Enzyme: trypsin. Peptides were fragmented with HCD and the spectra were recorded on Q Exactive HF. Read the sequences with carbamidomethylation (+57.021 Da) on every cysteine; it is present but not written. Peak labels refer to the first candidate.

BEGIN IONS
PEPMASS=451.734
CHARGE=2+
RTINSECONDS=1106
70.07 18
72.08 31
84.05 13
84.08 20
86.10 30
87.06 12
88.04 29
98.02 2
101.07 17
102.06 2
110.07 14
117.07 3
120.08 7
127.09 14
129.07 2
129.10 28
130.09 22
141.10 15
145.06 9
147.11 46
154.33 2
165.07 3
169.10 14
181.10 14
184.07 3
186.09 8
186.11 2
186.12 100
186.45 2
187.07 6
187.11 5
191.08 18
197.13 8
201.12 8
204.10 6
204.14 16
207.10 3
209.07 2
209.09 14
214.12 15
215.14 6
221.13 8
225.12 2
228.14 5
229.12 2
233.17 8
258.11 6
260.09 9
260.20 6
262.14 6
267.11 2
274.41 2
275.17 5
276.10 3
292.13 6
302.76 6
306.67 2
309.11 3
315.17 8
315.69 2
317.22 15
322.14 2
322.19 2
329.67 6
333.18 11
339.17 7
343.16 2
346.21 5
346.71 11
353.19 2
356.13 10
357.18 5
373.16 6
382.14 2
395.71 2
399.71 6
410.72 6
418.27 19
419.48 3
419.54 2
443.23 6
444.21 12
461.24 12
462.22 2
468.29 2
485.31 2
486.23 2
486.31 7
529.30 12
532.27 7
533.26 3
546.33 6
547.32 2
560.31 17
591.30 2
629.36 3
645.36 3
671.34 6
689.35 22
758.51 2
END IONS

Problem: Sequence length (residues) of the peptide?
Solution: 8 amino acid residues.

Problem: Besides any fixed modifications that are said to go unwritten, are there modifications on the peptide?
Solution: Negative.

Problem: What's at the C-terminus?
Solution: Lysine, written K.

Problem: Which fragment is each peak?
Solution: 72.08 = immonium V, 84.05 = immonium E-H2O, 84.08 = immonium K-NH3, 87.06 = a1, 101.07 = immonium Q, 102.06 = immonium E, 129.10 = y1-H2O, 130.09 = y1-NH3, 147.11 = y1, 186.12 = a2, 187.11 = y2-NH3, 204.14 = y2, 214.12 = b2, 333.18 = y3, 339.17 = int EVQ-H2O, 343.16 = b3, 357.18 = int EVQ, 443.23 = y4-H2O, 444.21 = y4-NH3, 461.24 = y4, 560.31 = y5, 671.34 = y6-H2O, 689.35 = y6

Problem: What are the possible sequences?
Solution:
  NVEVQEGK (near certain, 99%)

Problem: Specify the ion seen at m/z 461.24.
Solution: m/z 461.24 represents y4, namely the last 4 residues (QEGK), charge 1+.

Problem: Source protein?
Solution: Protein Obscurin (Obsc, A8DYP0), residues 1702 to 1709.

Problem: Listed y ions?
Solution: y1, y2, y3, y4, y5 and y6.

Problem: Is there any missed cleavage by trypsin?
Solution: Count: 0.